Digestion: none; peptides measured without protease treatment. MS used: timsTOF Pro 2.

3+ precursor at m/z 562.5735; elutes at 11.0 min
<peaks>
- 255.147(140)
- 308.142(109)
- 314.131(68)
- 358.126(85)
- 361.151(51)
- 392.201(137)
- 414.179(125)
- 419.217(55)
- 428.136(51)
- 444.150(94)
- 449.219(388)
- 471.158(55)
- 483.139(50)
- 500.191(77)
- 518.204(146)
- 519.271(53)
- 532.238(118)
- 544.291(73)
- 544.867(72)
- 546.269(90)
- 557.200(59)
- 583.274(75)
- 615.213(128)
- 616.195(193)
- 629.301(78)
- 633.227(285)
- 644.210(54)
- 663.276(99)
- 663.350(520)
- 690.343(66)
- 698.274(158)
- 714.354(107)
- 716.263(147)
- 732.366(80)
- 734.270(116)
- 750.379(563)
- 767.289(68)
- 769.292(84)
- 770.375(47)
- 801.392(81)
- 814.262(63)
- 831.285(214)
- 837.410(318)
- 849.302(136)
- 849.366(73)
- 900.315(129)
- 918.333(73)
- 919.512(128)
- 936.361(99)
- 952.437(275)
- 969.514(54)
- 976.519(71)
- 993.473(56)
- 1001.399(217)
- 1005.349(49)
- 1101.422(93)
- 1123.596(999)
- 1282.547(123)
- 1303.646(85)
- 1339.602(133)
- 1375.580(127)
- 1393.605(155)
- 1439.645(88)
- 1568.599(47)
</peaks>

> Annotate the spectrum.
255.147 is y2, 392.201 is y3, 449.219 is y4, 663.350 is y6, 750.379 is y7, 837.410 is y8, 419.217 is y8++, 952.437 is y9, 1282.547 is y13, 518.204 is b5, 633.227 is b6, 734.270 is b7, 849.302 is b8, 1568.599 is b15, 732.366 is y7-H2O, 1393.605 is y14-NH3, 444.150 is b4-NH3, 500.191 is b5-H2O, 615.213 is b6-H2O, 616.195 is b6-NH3, 716.263 is b7-H2O, 831.285 is b8-H2O, 918.333 is b9-H2O, 1005.349 is b10-H2O, 358.126 is internal-QGGD

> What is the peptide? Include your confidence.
{"QM(ox)QGGDTDSSTLGHHV": "secure, 99%"}

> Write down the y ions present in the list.
y2, y3, y4, y6, y7, y8, y9 and y13.

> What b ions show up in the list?
b5, b6, b7, b8 and b15.

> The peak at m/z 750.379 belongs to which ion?
The ion at m/z 750.379 is y7, corresponding to the last 7 residues (STLGHHV), charge 1+.

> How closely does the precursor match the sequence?
The expected m/z is 562.5776, making the error -7.4 ppm.